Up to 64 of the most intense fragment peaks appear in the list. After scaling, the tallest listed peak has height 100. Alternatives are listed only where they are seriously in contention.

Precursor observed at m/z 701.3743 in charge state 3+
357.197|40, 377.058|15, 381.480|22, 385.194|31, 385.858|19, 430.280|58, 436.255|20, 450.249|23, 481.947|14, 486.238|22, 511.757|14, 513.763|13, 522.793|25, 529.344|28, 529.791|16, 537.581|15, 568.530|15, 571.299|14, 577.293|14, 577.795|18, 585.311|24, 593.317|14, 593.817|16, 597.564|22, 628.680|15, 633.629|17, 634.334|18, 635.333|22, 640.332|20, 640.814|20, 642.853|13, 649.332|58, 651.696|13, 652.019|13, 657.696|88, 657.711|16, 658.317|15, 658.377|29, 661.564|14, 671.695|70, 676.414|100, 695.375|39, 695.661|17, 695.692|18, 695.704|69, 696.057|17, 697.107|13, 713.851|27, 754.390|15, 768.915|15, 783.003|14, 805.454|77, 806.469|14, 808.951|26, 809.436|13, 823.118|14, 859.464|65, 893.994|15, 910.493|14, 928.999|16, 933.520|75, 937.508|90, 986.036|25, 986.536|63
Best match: MPGVTVKDVNQQEFVRALA
Match probability: 99%
Other contenders: nothing close
Modifications: none | Formula: C92H152N26O28S | Calculated mass: 2101.0990 Da | Precursor mass error: +1.0 ppm | Cleavages seen: 10 of 18 | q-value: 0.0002 | Source protein: Small ribosomal subunit protein eS19 (Rps19, Q9CZX8) | Residues: 1-19 | Observed mass: 2101.101 Da
Matched peaks:
357.197 → a4+
385.194 → b4+
430.280 → y4+
486.238 → b5+
529.344 → y5+
585.311 → b6+
640.332 → b12-H2O++
640.814 → b12-NH3++
649.332 → b12++
657.696 → y18+++
676.414 → y6+
695.375 → prec-H2O+++
695.692 → prec-NH3+++
695.704 → prec-H2O+++ M+1
713.851 → b13++
805.454 → y7+
808.951 → y14++
859.464 → y15++
928.999 → y17-NH3++
933.520 → y8+
937.508 → y17++
986.036 → y18++

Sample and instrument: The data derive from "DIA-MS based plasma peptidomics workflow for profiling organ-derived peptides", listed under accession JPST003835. Source species: Mus musculus. Experimental condition: material: pancreas; extract: endogenous peptide extract. Protease: none. Acquisition instrument: timsTOF HT.